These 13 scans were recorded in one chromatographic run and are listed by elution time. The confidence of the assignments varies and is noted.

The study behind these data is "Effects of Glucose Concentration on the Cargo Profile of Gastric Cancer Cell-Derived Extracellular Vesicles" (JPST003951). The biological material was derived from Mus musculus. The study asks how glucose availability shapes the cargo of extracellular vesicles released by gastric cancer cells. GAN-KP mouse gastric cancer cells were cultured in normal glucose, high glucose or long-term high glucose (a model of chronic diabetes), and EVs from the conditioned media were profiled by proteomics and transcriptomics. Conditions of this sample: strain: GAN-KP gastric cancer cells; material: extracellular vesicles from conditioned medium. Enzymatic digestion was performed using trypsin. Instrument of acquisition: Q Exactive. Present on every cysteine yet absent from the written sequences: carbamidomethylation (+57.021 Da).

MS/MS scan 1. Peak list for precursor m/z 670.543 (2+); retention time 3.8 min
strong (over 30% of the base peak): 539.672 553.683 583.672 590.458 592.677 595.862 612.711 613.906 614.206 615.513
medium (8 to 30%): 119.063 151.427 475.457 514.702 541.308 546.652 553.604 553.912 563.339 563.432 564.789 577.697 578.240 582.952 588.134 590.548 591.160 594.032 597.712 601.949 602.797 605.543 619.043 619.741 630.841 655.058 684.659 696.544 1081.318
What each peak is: -
Suggested sequence: not identified

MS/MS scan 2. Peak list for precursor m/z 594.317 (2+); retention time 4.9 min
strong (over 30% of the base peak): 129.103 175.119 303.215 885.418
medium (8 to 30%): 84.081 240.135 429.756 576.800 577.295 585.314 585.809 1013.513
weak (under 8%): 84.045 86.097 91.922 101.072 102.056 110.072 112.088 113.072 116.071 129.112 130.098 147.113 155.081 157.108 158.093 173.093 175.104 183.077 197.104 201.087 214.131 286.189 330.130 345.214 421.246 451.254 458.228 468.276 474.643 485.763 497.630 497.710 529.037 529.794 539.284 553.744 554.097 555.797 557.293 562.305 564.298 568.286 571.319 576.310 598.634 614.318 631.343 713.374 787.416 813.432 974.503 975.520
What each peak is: imm. E-H2O = 84.05; imm. K-NH3 = 84.08; a(1) = 102.06; imm. H = 110.07; imm. R-NH3 = 112.09; imm. R = 129.11; y(1)-H2O = 157.11; y(1)-NH3 = 158.09; a(2) = 173.09; y(1) = 175.12; b(2)-H2O = 183.08; b(2) = 201.09; b(3) = 330.13; y(6)-NH3^2 = 421.25; y(6)^2 = 429.76; y(3)-NH3 = 451.25; b(4) = 458.23; y(3) = 468.28; y(7)-NH3^2 = 485.76; y(8)^2 = 529.79; b(5)-H2O = 539.28; b(5) = 557.29; precursor-H2O^2 = 585.31; precursor-NH3^2 = 585.81; y(4)-NH3 = 614.32; y(4) = 631.34; y(5)-NH3 = 713.37; b(8) = 1013.51
Suggested sequence: EAEKVYHRR, probable, 90%

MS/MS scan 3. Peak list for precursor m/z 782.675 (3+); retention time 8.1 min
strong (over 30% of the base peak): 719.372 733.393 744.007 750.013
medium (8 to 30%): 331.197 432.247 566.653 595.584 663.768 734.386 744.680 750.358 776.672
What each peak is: -
Suggested sequence: none found

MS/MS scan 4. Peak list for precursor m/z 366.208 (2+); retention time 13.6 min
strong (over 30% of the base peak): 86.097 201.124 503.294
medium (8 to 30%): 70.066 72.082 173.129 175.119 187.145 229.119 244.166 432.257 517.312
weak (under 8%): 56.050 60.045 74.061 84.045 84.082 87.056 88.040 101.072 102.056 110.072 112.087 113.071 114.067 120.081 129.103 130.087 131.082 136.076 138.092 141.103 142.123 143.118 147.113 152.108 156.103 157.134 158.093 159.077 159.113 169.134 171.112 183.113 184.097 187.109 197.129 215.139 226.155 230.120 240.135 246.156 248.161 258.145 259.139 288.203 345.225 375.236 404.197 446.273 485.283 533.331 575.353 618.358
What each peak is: imm. S = 60.05; imm. V = 72.08; imm. L/I = 86.10; a(1) = 88.04; imm. R-NH3 = 112.09; AS-CO internal = 131.08; VA-CO internal = 143.12; y(1)-NH3 = 158.09; AS internal = 159.08; SV-CO internal = 159.11; VA internal = 171.11; y(1) = 175.12; SV internal = 187.11; a(2) = 201.12; b(2) = 229.12; ASV-H2O internal = 240.14; y(2) = 246.16; ASV internal = 258.15; y(3) = 345.23; y(4) = 432.26; y(5)-H2O = 485.28; y(5) = 503.29
Suggested sequence: DLASVAR, possible, 60%; or DIASVAR, unlikely, 15%; or anything else, unlikely, 25%
The sequence fits with Ile and with Leu.

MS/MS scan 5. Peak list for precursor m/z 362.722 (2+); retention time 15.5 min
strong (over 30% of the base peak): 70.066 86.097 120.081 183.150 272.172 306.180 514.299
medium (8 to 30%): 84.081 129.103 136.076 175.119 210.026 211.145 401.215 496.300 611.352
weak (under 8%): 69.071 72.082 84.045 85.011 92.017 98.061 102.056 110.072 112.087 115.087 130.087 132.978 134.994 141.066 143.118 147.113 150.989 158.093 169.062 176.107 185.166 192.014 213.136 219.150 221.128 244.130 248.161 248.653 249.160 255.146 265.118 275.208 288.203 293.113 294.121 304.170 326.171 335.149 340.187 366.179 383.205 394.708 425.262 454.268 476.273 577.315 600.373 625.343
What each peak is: -
Suggested sequence: no peptide assigned

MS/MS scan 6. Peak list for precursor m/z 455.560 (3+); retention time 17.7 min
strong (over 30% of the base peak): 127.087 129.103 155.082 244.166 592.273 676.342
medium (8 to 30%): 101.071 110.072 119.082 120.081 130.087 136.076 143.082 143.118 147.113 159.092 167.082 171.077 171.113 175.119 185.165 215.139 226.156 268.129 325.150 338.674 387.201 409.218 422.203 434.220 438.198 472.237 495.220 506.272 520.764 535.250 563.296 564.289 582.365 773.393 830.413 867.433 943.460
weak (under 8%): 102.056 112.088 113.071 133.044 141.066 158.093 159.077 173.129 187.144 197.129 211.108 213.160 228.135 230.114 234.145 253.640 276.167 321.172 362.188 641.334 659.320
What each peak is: -
Suggested sequence: not identified

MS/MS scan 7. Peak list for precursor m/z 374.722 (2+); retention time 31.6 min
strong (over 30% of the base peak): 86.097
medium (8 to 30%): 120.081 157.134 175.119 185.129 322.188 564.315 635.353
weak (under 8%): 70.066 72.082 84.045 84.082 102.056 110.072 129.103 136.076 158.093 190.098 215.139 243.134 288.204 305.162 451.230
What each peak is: -
Suggested sequence: no reliable match

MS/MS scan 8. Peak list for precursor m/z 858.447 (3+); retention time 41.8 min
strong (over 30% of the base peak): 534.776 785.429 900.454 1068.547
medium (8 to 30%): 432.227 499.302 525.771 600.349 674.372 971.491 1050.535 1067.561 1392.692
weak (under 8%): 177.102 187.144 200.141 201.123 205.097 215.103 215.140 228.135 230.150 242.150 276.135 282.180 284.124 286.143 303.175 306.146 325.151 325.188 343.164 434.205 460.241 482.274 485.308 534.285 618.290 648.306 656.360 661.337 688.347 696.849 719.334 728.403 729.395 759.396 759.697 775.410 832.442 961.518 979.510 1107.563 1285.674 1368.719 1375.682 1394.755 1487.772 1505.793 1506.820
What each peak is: -
Suggested sequence: no reliable match

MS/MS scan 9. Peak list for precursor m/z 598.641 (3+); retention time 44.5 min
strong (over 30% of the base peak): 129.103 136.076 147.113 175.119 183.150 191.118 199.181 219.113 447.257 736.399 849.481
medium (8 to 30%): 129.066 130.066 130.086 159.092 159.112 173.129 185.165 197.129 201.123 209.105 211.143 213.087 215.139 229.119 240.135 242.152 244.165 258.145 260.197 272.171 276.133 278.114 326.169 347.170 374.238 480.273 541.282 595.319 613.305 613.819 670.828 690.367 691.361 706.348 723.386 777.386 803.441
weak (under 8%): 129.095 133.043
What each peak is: -
Suggested sequence: unknown

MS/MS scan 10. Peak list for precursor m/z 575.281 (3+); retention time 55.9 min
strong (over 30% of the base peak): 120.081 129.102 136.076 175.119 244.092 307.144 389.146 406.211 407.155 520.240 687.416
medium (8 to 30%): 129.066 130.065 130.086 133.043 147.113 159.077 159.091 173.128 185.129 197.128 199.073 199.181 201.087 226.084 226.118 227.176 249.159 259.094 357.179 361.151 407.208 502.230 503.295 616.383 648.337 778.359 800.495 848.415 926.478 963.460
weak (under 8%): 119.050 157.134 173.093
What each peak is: -
Suggested sequence: no confident match

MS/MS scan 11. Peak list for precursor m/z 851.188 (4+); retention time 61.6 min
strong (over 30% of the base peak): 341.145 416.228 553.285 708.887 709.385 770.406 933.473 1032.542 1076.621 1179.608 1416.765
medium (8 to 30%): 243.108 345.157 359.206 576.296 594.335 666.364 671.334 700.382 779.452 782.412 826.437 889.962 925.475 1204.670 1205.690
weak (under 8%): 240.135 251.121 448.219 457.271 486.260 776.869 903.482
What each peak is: b(2)-H2O = 240.14; NQ internal = 243.11; PDQ internal = 341.15; y(3) = 359.21; y(4) = 416.23; b(4) = 486.26; y(5) = 553.29; y(11)-NH3^2 = 594.34; y(6) = 666.36; b(7) = 671.33; y(13)-NH3^2 = 700.38; y(13)^2 = 708.89; y(13)^2+i = 709.39; b(8) = 770.41; b(14)^2 = 776.87; y(7) = 779.45; y(14)^2 = 782.41; y(17)^2 = 889.96; y(18)^2 = 925.48; b(9) = 933.47; b(10) = 1032.54; y(10) = 1076.62; b(11) = 1179.61; y(11) = 1204.67; y(13) = 1416.77
Suggested sequence: KEEVGGAVYVFMNQAGASFPDQPSLLLHGPSR, confident, 99%

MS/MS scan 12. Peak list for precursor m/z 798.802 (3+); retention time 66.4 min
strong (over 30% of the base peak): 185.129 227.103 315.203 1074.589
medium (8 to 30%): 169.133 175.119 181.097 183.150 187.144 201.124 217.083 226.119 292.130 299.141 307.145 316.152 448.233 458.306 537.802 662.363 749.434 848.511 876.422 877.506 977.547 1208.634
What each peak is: -
Suggested sequence: no reliable match

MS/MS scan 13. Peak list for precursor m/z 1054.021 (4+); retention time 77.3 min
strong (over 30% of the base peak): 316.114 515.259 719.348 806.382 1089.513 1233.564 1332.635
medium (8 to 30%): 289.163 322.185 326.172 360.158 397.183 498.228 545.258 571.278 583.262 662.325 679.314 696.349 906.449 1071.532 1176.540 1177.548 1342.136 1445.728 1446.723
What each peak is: -
Suggested sequence: no reliable match